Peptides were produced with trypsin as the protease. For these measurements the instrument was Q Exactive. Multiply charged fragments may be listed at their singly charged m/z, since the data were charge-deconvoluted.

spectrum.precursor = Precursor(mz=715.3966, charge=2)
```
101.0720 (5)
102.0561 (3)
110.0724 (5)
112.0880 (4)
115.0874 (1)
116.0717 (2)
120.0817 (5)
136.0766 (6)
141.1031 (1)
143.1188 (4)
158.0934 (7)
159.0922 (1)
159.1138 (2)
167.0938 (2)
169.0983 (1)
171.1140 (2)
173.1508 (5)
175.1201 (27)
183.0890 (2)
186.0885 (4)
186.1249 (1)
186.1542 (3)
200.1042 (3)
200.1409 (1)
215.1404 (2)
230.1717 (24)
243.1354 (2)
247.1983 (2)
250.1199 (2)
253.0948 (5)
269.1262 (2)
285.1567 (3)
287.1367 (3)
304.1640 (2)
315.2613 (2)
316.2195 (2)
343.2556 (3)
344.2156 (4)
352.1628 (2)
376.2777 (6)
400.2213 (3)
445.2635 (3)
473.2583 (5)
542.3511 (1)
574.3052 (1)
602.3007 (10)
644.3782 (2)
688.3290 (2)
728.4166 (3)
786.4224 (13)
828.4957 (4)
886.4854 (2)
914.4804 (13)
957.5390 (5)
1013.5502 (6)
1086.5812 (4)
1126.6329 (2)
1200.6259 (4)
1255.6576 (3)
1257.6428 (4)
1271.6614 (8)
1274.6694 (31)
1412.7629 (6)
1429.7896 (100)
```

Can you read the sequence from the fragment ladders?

In neutral form, the 2+ precursor at m/z 715.3966 has a mass of 1428.779 Da.

y ions read from the C-terminal end; the starting point is water plus a proton (19.018):
y1 175.1201: +156.1023 = R
y2 304.1640: +129.0439 = E
y ion 644.3782: +340.2142 = a gap, not read here
y ion 828.4957: +184.1175 = possibly A + L/I
y ion 957.5390: +129.0433 = E
y ion 1086.5812: +129.0422 = E
The last y ion falls 343.20 short of MH+, which corresponds to N with the terminal +229.16

b ions read from the N-terminal end; the starting point is a proton (1.007):
b1 344.2156: +343.2083 = N with the terminal +229.16
b2 473.2583: +129.0427 = E
b3 602.3007: +129.0424 = E
b5 786.4224: +184.1217 = possibly A + L/I
b6 914.4804: +128.0580 = Q
b7 1013.5502: +99.0698 = V
b8 1126.6329: +113.0827 = L/I
Last b ion to MH+ minus water: 285.14 = possibly E + R, or V + W

Partial sequence: [TMT6plex]-NEE[gap 184.1217]QVLER. L = Leu or Ile.

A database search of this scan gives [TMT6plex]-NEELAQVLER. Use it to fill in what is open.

184.1217 = LA (calculated 184.121)
Peptide mass: 1428.778 Da (calculated).

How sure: 0.99
Peaks accounted for:
- 101.0720: immonium Q
- 102.0561: immonium E
- 112.0880: immonium R-17
- 158.0934: y1-17
- 175.1201: y1
- 230.1717: whole tag
- 287.1367: y2-17
- 304.1640: y2
- 316.2195: a1
- 344.2156: b1
- 400.2213: y3-17
- 445.2635: a2
- 473.2583: b2
- 574.3052: a3
- 602.3007: b3
- 644.3782: y5
- 786.4224: b5
- 828.4957: y7
- 886.4854: a6
- 914.4804: b6
- 957.5390: y8
- 1013.5502: b7
- 1086.5812: y9
- 1126.6329: b8
- 1429.7896: p